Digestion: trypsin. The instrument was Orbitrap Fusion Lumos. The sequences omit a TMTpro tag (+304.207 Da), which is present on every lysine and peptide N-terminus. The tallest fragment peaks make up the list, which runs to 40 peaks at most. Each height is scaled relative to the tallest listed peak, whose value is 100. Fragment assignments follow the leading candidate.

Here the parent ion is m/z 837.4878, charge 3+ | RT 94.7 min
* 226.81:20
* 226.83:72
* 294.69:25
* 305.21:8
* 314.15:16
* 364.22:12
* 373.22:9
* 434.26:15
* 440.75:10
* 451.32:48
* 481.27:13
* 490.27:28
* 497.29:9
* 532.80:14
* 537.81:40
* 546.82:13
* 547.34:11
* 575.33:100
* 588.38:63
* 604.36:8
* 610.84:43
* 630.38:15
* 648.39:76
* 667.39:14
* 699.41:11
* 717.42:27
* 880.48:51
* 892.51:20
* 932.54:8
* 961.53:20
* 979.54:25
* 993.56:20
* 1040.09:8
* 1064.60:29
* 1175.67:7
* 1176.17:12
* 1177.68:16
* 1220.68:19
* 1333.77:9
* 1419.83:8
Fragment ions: {"648.39": "b3", "588.38": "y2", "880.48": "y4", "451.32": "y1", "1064.60": "y6", "717.42": "y3", "294.69": "y2^2", "979.54": "b6", "892.51": "b5", "961.53": "b6-H2O", "993.56": "y5", "1220.68": "b9", "1177.68": "y7", "630.38": "b3-H2O", "434.26": "b1", "532.80": "y6^2", "699.41": "y3-H2O", "547.34": "b2", "440.75": "y4^2", "497.29": "y5^2", "1333.77": "b10", "305.21": "tag ion"}
ID: EITPFSLGALIALYEHK (confidence 99%)
Monoisotopic mass: 2509.4441 Da
Mass error: -1.0 ppm
Explained intensity: 56%
Order not shown by the fragments: P4-F5, L7-A9